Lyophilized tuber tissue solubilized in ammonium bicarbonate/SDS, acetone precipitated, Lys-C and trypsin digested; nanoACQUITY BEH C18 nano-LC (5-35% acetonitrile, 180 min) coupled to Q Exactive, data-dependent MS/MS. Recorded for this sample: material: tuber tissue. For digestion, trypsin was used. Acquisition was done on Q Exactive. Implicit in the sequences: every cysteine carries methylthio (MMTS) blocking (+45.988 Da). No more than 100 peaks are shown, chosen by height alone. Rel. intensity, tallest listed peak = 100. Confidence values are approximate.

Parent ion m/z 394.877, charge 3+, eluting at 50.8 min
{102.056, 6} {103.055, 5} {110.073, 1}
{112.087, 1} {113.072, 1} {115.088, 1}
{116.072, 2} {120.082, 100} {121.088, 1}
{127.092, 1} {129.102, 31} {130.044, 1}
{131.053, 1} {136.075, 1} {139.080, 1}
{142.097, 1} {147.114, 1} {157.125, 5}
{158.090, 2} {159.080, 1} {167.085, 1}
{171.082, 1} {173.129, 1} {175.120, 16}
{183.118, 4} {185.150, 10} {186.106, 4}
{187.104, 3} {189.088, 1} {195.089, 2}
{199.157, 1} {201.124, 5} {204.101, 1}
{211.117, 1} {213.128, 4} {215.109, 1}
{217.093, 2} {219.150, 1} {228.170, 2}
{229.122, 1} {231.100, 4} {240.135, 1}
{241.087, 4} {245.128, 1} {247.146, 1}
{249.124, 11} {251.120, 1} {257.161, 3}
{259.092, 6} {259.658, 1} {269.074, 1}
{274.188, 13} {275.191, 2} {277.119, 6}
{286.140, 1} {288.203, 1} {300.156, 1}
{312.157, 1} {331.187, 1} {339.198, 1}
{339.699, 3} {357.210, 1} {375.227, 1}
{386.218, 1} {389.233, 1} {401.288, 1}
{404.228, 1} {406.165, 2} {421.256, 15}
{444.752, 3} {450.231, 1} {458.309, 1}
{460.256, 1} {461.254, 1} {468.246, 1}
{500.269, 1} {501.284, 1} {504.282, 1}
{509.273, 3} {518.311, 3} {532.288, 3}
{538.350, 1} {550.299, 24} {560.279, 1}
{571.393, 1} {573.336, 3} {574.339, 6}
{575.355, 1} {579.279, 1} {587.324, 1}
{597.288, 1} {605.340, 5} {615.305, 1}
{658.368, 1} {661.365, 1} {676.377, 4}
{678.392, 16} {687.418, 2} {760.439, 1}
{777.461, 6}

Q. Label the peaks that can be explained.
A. {"175.120": "y1", "274.188": "y2", "421.256": "y3", "550.299": "y4", "678.392": "y5", "339.699": "y5(2+)", "777.461": "y6", "389.233": "y6(2+)", "277.119": "b2", "406.165": "b3", "158.090": "y1-NH3", "257.161": "y2-NH3", "404.228": "y3-NH3", "532.288": "y4-H2O", "661.365": "y5-NH3", "331.187": "y5-NH3(2+)", "760.439": "y6-NH3", "444.752": "y7-H2O(2+)", "509.273": "y8-H2O(2+)", "615.305": "b5-H2O", "249.124": "a2", "219.150": "int. FV-CO", "228.170": "int. VK", "231.100": "int. EE-CO", "247.146": "int. FV", "259.092": "int. EE", "504.282": "int. VKEF", "102.056": "imm(E)", "112.087": "imm(R-NH3)", "120.082": "imm(F)", "275.191": "y2+i"}

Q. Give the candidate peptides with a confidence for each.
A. FEEVKEFVR, high

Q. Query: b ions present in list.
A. b2 and b3.